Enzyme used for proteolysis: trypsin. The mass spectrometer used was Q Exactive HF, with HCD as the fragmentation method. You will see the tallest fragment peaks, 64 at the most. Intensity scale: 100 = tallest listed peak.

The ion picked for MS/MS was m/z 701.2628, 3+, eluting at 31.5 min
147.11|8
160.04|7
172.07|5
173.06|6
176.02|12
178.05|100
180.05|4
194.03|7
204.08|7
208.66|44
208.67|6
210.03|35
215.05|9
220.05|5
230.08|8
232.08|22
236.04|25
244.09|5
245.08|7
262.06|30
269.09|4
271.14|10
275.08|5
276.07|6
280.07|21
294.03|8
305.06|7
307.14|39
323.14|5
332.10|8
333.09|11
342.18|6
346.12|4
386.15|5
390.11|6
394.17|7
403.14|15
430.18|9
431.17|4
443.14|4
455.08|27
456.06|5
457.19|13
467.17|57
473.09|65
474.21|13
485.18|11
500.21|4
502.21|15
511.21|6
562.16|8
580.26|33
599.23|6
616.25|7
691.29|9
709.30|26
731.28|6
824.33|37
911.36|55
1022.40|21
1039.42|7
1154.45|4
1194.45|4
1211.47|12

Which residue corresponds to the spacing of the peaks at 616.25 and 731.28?
Peak-to-peak difference 115.03; matches aspartate (D), residue mass 115.03.

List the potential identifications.
AC(cam)NGVNDC(cam)GDQSDELC(cam)C(cam)K (very high)

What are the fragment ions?
y3 = 467.17, y7 = 911.36, y2 = 307.14, y6 = 824.33, y4 = 580.26, y5 = 709.30, b2 = 232.08, y8-NH3 = 1022.40, b4 = 403.14, b5 = 502.21, a5 = 474.21, y10 = 1211.47, b5-NH3 = 485.18, internal DC(cam)G = 333.09, internal NGV = 271.14, y5-H2O = 691.29, y1 = 147.11, internal C(cam)NG = 332.10, internal ND = 230.08, a2 = 204.08, y8 = 1039.42, internal DE = 245.08, b6 = 616.25, y8-H2O^2 = 511.21, internal DC(cam) = 276.07, b7 = 731.28, b6-NH3 = 599.23, internal NDC(cam) = 390.11, internal GD = 173.06, internal C(cam)N = 275.08, internal NG = 172.07, internal DQ = 244.09, b3 = 346.12, y9 = 1154.45, internal C(cam)NGV = 431.17, y10-NH3 = 1194.45

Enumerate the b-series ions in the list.
b2, b3, b4, b5, b6 and b7.